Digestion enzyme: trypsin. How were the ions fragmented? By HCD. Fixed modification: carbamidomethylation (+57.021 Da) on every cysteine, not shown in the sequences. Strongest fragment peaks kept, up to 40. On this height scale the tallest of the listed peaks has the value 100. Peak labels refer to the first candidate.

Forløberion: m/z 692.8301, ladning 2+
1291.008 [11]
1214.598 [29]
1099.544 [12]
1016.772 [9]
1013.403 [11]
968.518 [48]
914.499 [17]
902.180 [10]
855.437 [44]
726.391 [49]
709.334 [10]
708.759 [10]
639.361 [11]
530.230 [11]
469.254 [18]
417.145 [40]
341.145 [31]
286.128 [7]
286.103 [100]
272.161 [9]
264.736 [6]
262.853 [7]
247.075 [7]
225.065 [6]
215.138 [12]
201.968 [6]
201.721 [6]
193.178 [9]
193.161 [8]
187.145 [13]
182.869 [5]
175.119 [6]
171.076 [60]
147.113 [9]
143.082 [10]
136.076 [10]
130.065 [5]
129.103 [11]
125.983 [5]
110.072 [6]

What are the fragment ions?
imm(H) 110.072
y(1)-H2O 129.103
a(1) 143.082
y(1) 147.113
b(1) 171.076
int. DM 247.075
b(2) 286.103
b(3) 417.145
y(4) 469.254
b(4) 530.230
y(6) 639.361
y(7) 726.391
y(8) 855.437
y(9) 968.518
y(11) 1214.598

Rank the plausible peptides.
  [Acetyl]-QDMLESGLGHQK (confidence 99%)